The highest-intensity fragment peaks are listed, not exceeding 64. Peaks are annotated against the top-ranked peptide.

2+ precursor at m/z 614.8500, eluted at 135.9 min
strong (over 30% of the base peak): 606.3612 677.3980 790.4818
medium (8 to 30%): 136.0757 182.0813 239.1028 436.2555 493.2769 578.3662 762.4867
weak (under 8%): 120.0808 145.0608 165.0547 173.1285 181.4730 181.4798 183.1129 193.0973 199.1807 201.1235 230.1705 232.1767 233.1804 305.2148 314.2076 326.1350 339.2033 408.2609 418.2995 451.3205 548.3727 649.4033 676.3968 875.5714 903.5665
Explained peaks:
* 182.08 = y1
* 239.10 = y2
* 326.14 = y3
* 436.26 = b1
* 493.28 = b2
* 606.36 = b3
* 677.40 = b4
* 790.48 = b5
* 903.57 = b6
* 408.26 = a1
* 578.37 = a3
* 649.40 = a4
* 762.49 = a5
* 875.57 = a6
* 145.06 = internal-SG
* 173.13 = internal-IS-CO
* 183.11 = internal-IS-H2O
* 201.12 = internal-IS
* 314.21 = internal-LIS
* 136.08 = immonium Y
* 305.21 = intact tag
Sequence: (+304.21)-MGLALISGY
Reliability: 99%
Molecular formula: C50[13C]7H94N10[15N]2O15S
Calculated monoisotopic mass: 1227.6858 Da
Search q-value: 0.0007
Protein match: D-amino-acid oxidase (Dao, P18894)
Position in protein: 86-94
Organism: Mus musculus
Observed mass: 1227.685 Da
Order not fixed by the main ion series: none

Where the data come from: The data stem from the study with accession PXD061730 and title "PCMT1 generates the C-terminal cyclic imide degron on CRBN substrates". Species in the dataset: Homo sapiens and Mus musculus. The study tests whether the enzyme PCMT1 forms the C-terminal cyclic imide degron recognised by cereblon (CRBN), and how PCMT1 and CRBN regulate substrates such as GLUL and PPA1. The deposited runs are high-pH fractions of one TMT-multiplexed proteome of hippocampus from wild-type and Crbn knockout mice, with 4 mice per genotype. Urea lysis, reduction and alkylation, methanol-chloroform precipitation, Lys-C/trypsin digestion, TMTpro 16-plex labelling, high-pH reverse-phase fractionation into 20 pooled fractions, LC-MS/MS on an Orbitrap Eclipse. Sample conditions: run type: fraction series; material: hippocampus; tmt channels: wild type and Crbn knockout mice (4 each); fraction: 7. Enzyme: trypsin. The instrument was Orbitrap Eclipse, and the fragmentation method was HCD.